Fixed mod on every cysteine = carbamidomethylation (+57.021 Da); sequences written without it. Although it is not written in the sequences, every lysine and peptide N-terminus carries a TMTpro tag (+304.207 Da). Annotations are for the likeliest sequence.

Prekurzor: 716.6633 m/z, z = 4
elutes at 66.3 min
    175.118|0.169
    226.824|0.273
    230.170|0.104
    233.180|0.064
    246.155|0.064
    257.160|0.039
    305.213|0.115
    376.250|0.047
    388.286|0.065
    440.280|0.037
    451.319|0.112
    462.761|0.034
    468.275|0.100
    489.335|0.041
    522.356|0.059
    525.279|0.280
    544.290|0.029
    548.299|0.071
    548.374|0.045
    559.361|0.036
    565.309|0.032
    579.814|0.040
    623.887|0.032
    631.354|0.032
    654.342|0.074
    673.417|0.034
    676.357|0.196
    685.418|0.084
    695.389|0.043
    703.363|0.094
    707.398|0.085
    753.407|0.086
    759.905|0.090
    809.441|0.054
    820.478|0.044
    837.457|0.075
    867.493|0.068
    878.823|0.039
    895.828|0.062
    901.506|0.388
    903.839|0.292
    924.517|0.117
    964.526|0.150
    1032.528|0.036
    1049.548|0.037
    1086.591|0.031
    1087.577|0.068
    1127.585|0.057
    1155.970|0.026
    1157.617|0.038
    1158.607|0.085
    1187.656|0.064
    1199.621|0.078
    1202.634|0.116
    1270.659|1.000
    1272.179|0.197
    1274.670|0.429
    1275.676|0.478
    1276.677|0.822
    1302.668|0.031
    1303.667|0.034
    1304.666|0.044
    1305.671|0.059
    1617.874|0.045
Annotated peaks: 451.319 -> y1, 522.356 -> y2, 685.418 -> y3, 559.361 -> y4^2, 623.887 -> y5^2, 673.417 -> y6^2, 1049.548 -> b7, 525.279 -> b7^2, 1276.677 -> b9, 703.363 -> b10^2, 759.905 -> b11^2, 1617.874 -> b12, 809.441 -> b12^2, 1032.528 -> b7-NH3, 305.213 -> cleaved tag
Peptide: LSGRSEDQVELVEKYAK, probability 0.99
Mods: only the fixed ones
Molecular formula: C108[13C]21H214N26[15N]6O39
Monoisotopic mass: 2862.6273 Da
Mass error: -1.1 ppm
Explained intensity: 25%
Bond coverage: 9 of 16
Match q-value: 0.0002
Neutral mass: 2862.624 Da
Likely also present: YGEVIGYAVR (2+), giving 175.118 -> y1, 565.309 -> y5, 654.342 -> b3, 753.407 -> b4, 1157.617 -> b8

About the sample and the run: Proteins were proteolysed with trypsin. Data were collected on Orbitrap Fusion Lumos.